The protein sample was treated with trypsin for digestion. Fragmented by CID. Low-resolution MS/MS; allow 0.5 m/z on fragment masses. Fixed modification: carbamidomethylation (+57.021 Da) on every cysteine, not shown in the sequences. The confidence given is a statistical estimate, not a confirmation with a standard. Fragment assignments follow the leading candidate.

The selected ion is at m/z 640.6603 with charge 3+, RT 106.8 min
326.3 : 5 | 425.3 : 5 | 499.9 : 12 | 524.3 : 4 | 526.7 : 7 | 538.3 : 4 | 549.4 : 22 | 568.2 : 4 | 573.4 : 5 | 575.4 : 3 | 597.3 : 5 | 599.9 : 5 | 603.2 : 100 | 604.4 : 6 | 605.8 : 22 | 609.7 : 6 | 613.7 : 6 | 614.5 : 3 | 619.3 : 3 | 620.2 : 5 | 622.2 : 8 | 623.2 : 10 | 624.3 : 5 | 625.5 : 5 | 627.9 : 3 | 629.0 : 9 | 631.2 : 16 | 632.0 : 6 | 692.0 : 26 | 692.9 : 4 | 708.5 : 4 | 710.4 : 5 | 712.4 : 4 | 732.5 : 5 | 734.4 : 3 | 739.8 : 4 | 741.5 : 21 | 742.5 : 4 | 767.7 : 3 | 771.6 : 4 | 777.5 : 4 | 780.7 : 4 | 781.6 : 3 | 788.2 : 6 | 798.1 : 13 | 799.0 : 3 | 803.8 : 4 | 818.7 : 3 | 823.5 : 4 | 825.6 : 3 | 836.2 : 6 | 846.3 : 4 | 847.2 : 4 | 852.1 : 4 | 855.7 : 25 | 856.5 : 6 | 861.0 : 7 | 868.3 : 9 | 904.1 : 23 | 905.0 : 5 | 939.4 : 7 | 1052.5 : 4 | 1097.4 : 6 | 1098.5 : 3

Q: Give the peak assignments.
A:
m/z 603.2: y15+++
m/z 692.0: y11++
m/z 855.7: y14++
m/z 904.1: y15++
m/z 549.4: y9++
m/z 741.5: y12++
m/z 798.1: y13++
m/z 1097.4: y9+
m/z 326.3: b3+
m/z 538.3: b5+
m/z 712.4: y6+
m/z 823.5: b7+
m/z 575.4: y5+
m/z 1098.5: y9+ M+1

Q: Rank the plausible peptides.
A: IPDLVVWPQCHDDVVK (0.99)

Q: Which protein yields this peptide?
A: Alkylglycerone-phosphate synthase (A0A8W8NCV6), residues 161 to 176 (shared; other genes: 1).

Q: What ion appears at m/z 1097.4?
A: The ion y9+ accounts for m/z 1097.4: the last 9 residues (PQCHDDVVK), charge 1+.

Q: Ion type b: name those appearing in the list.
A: b3, b5 and b7.